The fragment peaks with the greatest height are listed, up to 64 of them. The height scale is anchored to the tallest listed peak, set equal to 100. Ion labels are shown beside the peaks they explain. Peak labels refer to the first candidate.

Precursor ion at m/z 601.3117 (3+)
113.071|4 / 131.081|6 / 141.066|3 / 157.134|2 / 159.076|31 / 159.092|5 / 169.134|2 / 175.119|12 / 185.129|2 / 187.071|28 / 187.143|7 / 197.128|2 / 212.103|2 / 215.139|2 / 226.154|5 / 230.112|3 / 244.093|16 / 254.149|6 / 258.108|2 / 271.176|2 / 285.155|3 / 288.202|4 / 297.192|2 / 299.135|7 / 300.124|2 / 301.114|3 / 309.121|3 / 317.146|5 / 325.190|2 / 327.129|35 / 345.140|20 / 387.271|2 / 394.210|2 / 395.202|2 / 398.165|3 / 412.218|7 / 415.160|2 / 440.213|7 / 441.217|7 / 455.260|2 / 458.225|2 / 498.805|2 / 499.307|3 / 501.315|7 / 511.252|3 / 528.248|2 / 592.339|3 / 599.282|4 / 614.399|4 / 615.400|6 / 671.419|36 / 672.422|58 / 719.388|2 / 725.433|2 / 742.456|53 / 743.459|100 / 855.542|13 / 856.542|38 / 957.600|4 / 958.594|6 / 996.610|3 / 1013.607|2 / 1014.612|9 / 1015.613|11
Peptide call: no reliable match
Measured neutral mass: 1800.913 Da

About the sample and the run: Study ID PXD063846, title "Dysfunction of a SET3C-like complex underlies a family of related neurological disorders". Species: Mus musculus. Sample conditions: strain: Flp-In T-REx 293; material: cells; genotype: TBLR1 knockout; treatment: bait: wild-type TBLR1-mCherry. For digestion, trypsin was used. The fragmentation method was HCD.